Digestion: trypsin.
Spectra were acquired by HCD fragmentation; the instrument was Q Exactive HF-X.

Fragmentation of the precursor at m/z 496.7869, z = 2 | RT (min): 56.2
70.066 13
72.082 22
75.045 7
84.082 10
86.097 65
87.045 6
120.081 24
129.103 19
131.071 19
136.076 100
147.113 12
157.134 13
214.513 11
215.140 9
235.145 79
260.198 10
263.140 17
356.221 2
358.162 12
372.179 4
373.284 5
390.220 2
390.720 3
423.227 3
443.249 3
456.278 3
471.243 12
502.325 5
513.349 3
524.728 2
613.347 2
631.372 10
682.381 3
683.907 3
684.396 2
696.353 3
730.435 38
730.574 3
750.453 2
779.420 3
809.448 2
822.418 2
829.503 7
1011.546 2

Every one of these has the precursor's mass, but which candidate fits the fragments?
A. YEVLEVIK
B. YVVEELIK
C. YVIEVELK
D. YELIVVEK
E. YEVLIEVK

YVVEELIK, choice B. Matches among the b and y ions: 3 for A, 8 for B, 5 for C, 2 for D and 2 for E.

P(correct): 0.99
Assignments: immonium V (72.08) | immonium K-NH3 (84.08) | immonium L/I (86.10) | y(1)-H2O+ (129.10) | immonium Y (136.08) | y(1)+ (147.11) | a(2)+ (235.15) | y(2)+ (260.20) | b(2)+ (263.14) | internal-ELI (356.22) | internal-VEE (358.16) | internal-EEL (372.18) | y(3)+ (373.28) | internal-VEEL (471.24) | y(4)+ (502.33) | y(5)+ (631.37) | y(6)+ (730.44) | y(7)+ (829.50)